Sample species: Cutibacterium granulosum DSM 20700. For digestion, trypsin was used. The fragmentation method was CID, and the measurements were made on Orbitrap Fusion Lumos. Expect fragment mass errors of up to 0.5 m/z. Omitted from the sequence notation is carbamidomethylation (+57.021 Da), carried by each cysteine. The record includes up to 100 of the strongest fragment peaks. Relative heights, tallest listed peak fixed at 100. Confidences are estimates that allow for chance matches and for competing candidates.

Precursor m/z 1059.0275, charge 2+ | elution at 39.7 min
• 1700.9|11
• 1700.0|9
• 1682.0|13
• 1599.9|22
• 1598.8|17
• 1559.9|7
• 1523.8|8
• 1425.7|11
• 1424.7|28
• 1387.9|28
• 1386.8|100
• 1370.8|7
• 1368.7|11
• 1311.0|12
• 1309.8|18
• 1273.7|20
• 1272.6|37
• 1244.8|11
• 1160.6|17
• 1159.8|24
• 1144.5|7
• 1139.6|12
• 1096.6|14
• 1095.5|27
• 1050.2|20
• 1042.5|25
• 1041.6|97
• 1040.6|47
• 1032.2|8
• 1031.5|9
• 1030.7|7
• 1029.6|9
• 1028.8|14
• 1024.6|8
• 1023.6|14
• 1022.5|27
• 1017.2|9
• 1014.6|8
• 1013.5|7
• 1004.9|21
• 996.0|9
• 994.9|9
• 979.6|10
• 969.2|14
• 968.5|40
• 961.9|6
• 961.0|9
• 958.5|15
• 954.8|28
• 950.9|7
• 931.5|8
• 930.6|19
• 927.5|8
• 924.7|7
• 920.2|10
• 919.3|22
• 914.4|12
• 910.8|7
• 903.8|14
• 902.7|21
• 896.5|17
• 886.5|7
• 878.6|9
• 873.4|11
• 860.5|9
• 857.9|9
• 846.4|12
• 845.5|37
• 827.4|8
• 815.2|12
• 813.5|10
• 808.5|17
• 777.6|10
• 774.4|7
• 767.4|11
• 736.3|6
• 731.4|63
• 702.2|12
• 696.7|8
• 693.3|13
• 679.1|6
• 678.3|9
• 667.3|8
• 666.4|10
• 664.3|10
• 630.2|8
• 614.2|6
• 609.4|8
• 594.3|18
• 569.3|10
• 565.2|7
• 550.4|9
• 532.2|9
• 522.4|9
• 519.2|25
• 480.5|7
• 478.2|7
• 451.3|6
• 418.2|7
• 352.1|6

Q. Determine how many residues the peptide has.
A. Number of residues: 19.

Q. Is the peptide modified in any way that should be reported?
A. No reportable modification.

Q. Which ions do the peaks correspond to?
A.
418.2 y3 +HVY
519.2 y4 +T
731.4 y6 +PD
845.5 y7 +N
958.5 y8 +L
1095.5 y9 +H
1309.8 y11 +TL
1424.7 y12 +D
1523.8 y13 +V
594.3 b6
693.3 b7 +V
808.5 b8 +D
1022.5 b10 +TL
1159.8 b11 +H
1272.6 b12 +L
1386.8 b13 +N
1598.8 b15 +PD
1700.0 b16 +T
968.5 b18²⁺ +HV
827.4 y7-H2O
1368.7 b13-H2O
1682.0 b16-H2O
1050.2 prec-H2O²⁺
846.4 y7 iso1
1023.6 b10 iso1
1096.6 y9 iso1
1273.7 b12 iso1
1387.9 b13 iso1
1425.7 y12 iso1
1700.9 b16 iso1

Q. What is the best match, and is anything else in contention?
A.
1. GLTGQHVDTLHLNPDTHVY: 99%

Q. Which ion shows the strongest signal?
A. It is b13 at m/z 1386.8: the first 13 residues (GLTGQHVDTLHLN), charge 1+.

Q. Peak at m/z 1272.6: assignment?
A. m/z 1272.6 corresponds to b12, i.e. the first 12 residues (GLTGQHVDTLHL), charge 1+.